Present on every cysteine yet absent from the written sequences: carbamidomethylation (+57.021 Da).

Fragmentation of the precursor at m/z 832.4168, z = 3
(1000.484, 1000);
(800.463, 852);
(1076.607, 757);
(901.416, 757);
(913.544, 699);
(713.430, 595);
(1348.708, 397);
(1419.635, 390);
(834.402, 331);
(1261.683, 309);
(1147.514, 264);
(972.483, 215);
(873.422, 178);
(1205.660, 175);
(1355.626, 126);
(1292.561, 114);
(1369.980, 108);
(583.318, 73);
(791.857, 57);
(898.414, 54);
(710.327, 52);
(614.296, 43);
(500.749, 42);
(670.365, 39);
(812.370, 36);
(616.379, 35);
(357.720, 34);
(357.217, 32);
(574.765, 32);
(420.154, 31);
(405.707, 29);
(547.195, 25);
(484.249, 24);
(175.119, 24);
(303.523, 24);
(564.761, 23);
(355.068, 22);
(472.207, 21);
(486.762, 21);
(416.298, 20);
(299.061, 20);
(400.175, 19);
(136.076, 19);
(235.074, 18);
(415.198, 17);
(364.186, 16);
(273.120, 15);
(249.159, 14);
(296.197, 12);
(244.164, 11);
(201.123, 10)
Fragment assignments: 175.119: y1; 416.298: y3; 616.379: y5; 713.430: y6; 357.217: y6^2+; 800.463: y7; 913.544: y8; 1076.607: y9; 1261.683: y11; 1348.708: y12; 484.249: b4; 583.318: b5; 901.416: b8; 1000.484: b9; 500.749: b9^2+; 1147.514: b10; 1419.635: b13; 710.327: b13^2+; 791.857: b14^2+; 812.370: b7-18; 1355.626: b13-64; 873.422: a8; 201.123: int. LS; 235.074: int. M(+15.99)S; 273.120: int. SGQ; 364.186: int. YLS; 420.154: int. M(+15.99)SGQ; 136.076: imm. Y
Peptide: RPTEVSCAVM(+15.99)SGQYLSPAELKR 0.99
PTMs: oxidation on M10 | Chemical formula: C105H175N31O35S2 | Precursor mass error: -0.9 ppm | Matched intensity: 83% | Backbone bonds with an ion: 13 of 21 | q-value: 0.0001 | Precursor neutral mass: 2494.229 Da | Order taken from the database: R1-E4, S6-A8, G12-Q13, A18-E19, L20-K21

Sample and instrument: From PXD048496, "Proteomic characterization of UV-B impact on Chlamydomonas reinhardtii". Species sampled: Chlamydomonas reinhardtii. Recorded for this sample: material: cells, membrane-enriched pellet; treatment: control (UV-B blocked); time: 16 h; medium: High Salt Medium. Proteins were digested with trypsin. MS instrument: Q Exactive HF.